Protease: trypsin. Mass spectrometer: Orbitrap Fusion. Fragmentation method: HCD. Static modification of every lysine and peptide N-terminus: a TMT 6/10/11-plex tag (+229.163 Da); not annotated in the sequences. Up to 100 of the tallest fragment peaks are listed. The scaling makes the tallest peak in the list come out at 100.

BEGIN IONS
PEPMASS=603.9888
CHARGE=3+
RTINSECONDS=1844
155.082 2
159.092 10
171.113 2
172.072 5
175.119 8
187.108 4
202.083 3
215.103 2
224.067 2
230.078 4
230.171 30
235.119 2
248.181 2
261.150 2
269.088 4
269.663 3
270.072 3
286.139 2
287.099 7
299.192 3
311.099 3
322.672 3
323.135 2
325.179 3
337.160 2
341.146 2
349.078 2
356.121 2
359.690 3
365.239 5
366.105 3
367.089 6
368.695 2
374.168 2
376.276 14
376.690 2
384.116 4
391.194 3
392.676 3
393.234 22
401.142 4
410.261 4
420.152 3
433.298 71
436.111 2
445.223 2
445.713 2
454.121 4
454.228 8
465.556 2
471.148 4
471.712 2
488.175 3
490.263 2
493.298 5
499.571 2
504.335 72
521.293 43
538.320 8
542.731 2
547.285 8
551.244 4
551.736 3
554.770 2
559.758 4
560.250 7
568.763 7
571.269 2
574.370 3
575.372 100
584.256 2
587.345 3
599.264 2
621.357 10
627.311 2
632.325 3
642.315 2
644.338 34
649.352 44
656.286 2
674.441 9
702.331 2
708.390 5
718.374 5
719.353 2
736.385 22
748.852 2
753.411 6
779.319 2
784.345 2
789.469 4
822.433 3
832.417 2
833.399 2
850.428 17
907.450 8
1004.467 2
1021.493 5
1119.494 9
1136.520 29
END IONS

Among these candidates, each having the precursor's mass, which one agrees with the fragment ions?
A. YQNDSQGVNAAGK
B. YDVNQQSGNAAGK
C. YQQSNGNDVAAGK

Select C (YQQSNGNDVAAGK). Matching the b and y ions to the spectrum gives 6 for A, 5 for B and 14 for C.

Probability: 0.99
Fragment ions: 171.113: int. VA, 172.072: int. NG, 187.108: int. DV-CO, 202.083: int. SN, 215.103: int. DV, 230.078: int. ND, 230.171: intact tag, 286.139: int. DVA, 287.099: int. GND, 365.239: a1, 376.276: y1, 393.234: b1, 401.142: int. NGND, 433.298: y2, 493.298: a2, 504.335: y3, 521.293: b2, 575.372: y4, 621.357: a3, 632.325: b3-NH3, 649.352: b3, 674.441: y5, 708.390: a4, 718.374: b4-H2O, 719.353: b4-NH3, 736.385: b4, 789.469: y6, 822.433: a5, 832.417: b5-H2O, 833.399: b5-NH3, 850.428: b5, 907.450: b6, 1004.467: b7-NH3, 1021.493: b7, 1119.494: b8-NH3, 1136.520: b8